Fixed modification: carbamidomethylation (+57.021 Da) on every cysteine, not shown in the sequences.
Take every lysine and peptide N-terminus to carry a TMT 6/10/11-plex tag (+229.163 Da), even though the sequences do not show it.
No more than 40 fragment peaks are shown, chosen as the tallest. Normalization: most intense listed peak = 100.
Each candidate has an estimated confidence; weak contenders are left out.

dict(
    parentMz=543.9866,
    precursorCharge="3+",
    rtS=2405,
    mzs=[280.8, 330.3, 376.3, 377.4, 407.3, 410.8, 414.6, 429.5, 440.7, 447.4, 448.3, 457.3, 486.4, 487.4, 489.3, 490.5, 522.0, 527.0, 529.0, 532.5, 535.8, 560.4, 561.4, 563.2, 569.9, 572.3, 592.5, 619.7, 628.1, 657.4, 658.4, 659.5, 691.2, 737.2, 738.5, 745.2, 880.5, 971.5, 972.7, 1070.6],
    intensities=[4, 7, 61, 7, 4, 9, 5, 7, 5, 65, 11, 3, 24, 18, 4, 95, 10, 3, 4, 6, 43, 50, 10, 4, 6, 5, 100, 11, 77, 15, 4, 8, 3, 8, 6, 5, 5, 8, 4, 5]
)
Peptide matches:
1. GAALDPGCVLAK	99%
Modifications: only the fixed ones | Theoretical neutral mass: 1628.9326 Da | Matched intensity: 69% | Bonds covered: 5 of 11 | Species: Homo sapiens | Neutral mass: 1628.938 Da | Termini: one end was not made by the enzyme | Stretches of unproven order: G1-D5, P6-C8
Identified fragments: b10²⁺ = 592.5; b11²⁺ = 628.1; y2 = 447.4; y1 = 376.3; y3 = 560.4; b9²⁺ = 535.8; b8²⁺ = 486.4; b5 = 657.4; y2 13C = 448.3; y3 13C = 561.4; b8 = 971.5; y4 = 659.5; y1 13C = 377.4; b9 = 1070.6; y3²⁺ = 280.8; b8 13C = 972.7; b5 13C = 658.4; b9-H2O²⁺ = 527.0

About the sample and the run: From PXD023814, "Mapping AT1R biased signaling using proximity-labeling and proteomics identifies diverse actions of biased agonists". The material is from Homo sapiens. For digestion, trypsin was used. Fragmentation | CID. Fragment m/z values are accurate only to about 0.5.